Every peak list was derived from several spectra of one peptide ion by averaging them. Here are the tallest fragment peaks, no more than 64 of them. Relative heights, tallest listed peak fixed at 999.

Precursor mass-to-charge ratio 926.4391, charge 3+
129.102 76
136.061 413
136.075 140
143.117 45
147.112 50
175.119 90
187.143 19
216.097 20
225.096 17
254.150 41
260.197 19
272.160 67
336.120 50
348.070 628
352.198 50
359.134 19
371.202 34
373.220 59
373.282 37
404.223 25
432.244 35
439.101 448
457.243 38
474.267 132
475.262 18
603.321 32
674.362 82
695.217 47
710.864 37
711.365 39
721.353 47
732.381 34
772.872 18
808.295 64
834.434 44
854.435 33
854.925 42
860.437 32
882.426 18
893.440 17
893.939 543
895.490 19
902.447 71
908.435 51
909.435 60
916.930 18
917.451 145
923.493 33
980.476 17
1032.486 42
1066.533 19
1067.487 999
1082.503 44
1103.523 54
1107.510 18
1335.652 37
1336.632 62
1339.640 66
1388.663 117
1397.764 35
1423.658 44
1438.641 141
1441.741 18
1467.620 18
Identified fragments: y1 +R at 175.119 | y4 +GTA at 404.223 | y5 +A at 475.262 | y6 +Q at 603.321 | y7 +A at 674.362 | y8 +W at 860.437 | y9 +G at 917.451 | y10 +D at 1032.486 | y11 +A at 1103.523 | y14 +DGY at 1438.641 | b8 at 882.426 | a8 at 854.435 | immonium Y at 136.075
Possible peptides:
1. KHADN(deam)TLTFGPRDGYADGWAQAGTAR (prob. 0.90)
Formula: C120H177N37O40
Calculated monoisotopic mass: 2776.2954 Da
Cleavages seen: 11 of 25
From protein: Large ribosomal subunit protein uL6 (rplF, P0AG55)
Protein positions: 44-69
Residues whose order the peaks leave open: K1-T8, F9-R12, D13-Y15, G23-A25

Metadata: This sample is of Escherichia coli origin. The technique used to fragment the peptides was HCD.